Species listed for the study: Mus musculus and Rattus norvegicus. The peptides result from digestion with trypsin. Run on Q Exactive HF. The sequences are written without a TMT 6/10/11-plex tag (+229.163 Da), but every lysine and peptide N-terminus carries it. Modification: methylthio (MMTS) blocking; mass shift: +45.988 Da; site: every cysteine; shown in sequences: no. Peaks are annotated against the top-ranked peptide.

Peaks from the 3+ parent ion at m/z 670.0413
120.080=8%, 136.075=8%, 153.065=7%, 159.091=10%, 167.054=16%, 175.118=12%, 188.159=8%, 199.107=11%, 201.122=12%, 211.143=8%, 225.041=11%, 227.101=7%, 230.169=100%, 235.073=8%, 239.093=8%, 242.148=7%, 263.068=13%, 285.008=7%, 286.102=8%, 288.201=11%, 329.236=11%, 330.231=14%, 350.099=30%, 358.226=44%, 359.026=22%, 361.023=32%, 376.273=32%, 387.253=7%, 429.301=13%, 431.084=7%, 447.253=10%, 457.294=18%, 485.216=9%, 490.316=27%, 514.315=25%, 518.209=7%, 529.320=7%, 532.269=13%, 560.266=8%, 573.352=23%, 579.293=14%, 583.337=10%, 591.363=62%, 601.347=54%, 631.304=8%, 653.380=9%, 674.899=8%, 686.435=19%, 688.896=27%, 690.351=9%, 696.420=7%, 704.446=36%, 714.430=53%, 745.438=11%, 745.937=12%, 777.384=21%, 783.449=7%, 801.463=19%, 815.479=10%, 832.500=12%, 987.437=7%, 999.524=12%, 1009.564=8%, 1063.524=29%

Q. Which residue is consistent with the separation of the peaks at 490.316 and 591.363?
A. Here the gap is 101.047, a match for threonine (T) with its residue mass of 101.048.

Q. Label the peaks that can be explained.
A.
- 376.273: y1 +K
- 490.316: y2 +N
- 591.363: y3 +T
- 704.446: y4 +L
- 832.500: y5 +Q
- 358.226: b1 +Q
- 457.294: b2 +V
- 514.315: b3 +G
- 601.347: b4 +S
- 714.430: b5 +I
- 801.463: b6 +S
- 1063.524: b8 +M(ox)D
- 573.352: y3-H2O
- 686.435: y4-H2O
- 815.479: y5-NH3
- 583.337: b4-H2O
- 696.420: b5-H2O
- 783.449: b6-H2O
- 999.524: b8-CH4SO
- 330.231: a1
- 429.301: a2
- 201.122: int(SI)
- 235.073: int(SM(ox))
- 242.148: int(LQ)
- 263.068: int(M(ox)D)
- 350.099: int(SM(ox)D)
- 230.169: whole tag

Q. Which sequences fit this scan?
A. QVGSISM(ox)DLQLTNK (almost certain)

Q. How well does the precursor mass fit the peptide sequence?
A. Calculation gives m/z 670.0432, hence an error of -2.8 ppm.